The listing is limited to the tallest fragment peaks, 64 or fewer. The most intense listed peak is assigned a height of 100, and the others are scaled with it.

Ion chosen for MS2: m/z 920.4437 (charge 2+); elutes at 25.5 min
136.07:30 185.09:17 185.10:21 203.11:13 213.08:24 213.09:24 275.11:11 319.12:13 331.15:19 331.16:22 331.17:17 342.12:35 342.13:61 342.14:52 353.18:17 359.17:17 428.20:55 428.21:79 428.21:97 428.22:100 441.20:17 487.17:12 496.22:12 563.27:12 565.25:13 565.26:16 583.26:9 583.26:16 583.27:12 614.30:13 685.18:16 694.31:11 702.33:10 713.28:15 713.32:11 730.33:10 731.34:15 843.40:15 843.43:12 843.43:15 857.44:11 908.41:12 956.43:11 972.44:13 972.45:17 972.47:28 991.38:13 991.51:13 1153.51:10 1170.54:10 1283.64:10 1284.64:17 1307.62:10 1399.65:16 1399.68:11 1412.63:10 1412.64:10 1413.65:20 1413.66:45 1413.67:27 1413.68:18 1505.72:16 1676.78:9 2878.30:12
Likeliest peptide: DPEVPFNHSFIEPPSAG
ID confidence: fairly confident
PTMs: none
Formula: C84H118N20O27
Precursor mass error: +13.8 ppm
Matched intensity: 28%
Backbone bonds with an ion: 7 of 16
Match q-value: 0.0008
Taxon: Homo sapiens
Measured neutral mass: 1838.873 Da
Order taken from the database: D1-P2, P5-F10, P14-G17
Ions assigned: 331.16: y4+, 428.21: y5+, 1399.65: y13+, 213.09: b2+, 342.13: b3+, 441.20: b4+, 1170.54: b10+, 1283.64: b11+, 1412.64: b12+, 1284.64: y12-H2O+, 1153.51: b10-NH3+, 1676.78: b15-NH3+, 185.09: a2+, 353.18: internal-PPSA, 359.17: internal-PFN, 583.26: internal-PFNHS, 730.33: internal-PFNHSF

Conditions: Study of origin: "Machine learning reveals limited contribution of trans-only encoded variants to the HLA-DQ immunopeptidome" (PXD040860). The sample derives from Homo sapiens. Data were acquired on peptides that had not been treated with a protease. Acquisition was done on TripleTOF 5600.